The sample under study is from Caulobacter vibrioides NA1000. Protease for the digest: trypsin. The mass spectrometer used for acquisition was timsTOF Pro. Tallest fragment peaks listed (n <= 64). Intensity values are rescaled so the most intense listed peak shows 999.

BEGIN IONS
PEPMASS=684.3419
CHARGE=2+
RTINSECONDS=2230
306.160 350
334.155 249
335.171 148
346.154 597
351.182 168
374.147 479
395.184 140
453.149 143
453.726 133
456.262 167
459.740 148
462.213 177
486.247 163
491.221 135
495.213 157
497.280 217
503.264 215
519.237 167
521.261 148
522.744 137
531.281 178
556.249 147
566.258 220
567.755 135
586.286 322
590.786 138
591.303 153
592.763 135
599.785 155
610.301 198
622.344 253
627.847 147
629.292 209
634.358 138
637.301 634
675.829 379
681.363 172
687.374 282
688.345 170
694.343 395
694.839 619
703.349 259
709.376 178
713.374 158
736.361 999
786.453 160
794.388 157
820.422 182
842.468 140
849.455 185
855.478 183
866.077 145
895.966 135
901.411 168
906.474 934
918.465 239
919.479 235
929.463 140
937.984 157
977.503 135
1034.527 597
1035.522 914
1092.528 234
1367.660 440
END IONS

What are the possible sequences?
WFGAGIVAAGM[Oxidation]GSK
How sure: 0.99

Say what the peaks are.
306.160,a2
334.155,b2
462.213,b4
519.237,b5
566.258,y6
591.303,y13++
637.301,y7
675.829,p-NH3++
713.374,b7-H2O
736.361,y8
842.468,y10-CH4SO
849.455,y9
906.474,y10
977.503,y11
1034.527,y12

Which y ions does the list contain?
y6, y7, y8, y9, y10, y11, y12 and y13.

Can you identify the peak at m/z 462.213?
Ion: b4. m/z: 462.213. Corresponds to the first 4 residues (WFGA), charge 1+.

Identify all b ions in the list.
b2, b4 and b5.